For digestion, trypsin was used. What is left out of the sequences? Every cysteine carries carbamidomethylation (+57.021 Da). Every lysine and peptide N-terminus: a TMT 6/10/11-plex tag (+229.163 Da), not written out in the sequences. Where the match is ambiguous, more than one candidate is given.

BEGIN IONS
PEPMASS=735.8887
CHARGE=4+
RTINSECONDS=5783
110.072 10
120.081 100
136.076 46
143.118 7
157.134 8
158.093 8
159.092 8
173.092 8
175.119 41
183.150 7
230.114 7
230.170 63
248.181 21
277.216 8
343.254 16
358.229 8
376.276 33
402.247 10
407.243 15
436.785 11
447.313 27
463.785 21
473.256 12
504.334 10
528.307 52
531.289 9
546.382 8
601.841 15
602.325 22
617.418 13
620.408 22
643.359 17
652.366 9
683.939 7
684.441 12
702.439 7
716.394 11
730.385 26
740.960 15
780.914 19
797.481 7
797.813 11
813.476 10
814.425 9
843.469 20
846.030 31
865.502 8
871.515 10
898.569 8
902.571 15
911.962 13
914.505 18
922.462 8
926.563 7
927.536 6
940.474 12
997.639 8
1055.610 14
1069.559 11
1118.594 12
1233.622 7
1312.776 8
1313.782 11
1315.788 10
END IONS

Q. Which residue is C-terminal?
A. Arginine, R.

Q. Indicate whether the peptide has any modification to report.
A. No reportable modification.

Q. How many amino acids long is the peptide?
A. It has 24 residues.

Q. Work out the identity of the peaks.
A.
  120.081 Imm-F
  158.093 y1-NH3
  175.119 y1
  230.114 internal-TQ
  230.170 tag ion
  402.247 y3
  407.243 b6^2+
  463.785 b7^2+
  528.307 b8^2+
  531.289 y4
  601.841 b9^2+
  602.325 y5
  643.359 b10-H2O^2+
  652.366 b10^2+
  716.394 b11^2+
  730.385 y6
  780.914 b12^2+
  813.476 b6
  843.469 y7
  898.569 a7
  911.962 b14^2+
  914.505 y8
  926.563 b7
  940.474 b15^2+
  1055.610 b8
  1118.594 y10
  1233.622 y11

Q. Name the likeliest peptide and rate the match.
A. RGDAALIEFTQEFDGFALQAENLR
ID confidence: good, 90%

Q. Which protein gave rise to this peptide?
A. Histidinol dehydrogenase (hisD, Q5MZ26, Synechococcus sp.), residues 44 to 67.